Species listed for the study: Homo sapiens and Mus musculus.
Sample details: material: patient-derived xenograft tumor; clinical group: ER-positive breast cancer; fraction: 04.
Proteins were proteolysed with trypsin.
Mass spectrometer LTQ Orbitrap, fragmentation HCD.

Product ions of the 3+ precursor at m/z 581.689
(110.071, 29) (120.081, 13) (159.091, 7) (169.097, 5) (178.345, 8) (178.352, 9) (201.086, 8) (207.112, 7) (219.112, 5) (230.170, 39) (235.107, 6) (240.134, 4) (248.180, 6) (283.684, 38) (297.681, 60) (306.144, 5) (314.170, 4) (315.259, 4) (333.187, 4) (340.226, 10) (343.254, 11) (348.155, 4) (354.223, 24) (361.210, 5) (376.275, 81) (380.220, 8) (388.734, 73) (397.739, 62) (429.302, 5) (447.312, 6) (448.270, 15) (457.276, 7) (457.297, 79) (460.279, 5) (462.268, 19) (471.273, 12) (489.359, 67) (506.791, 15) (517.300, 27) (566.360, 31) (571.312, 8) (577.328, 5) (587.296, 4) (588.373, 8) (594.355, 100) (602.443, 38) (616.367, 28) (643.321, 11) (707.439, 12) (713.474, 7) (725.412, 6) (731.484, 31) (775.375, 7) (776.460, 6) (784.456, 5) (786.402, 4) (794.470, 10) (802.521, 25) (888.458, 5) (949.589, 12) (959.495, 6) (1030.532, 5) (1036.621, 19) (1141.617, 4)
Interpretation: (tmt)-LNHLSFAELLK(tmt), probability 99%
Formula: C76[13C]8H137N17[15N]2O20; Cleavages seen: 10 of 10; Neutral mass: 1742.045 Da; Order not shown by the fragments: none
Annotated peaks:
110.071 → imm. H
120.081 → imm. F
201.086 → internal-AE
207.112 → internal-SF-CO
219.112 → internal-FA
230.170 → cleaved tag
235.107 → internal-SF
297.681 → b3++
306.144 → internal-SFA
314.170 → internal-AEL
315.259 → a1
343.254 → b1
348.155 → internal-FAE
354.223 → b4++
376.275 → y1
388.734 → b5-H2O++
397.739 → b5++
429.302 → a2
457.297 → b2
462.268 → b6-H2O++
471.273 → b6++
489.359 → y2
506.791 → b7++
566.360 → a3
571.312 → b8++
577.328 → b3-NH3
594.355 → b3
602.443 → y3
707.439 → b4
713.474 → y4-H2O
731.484 → y4
776.460 → b5-H2O
794.470 → b5
802.521 → y5
949.589 → y6
1036.621 → y7
1141.617 → b8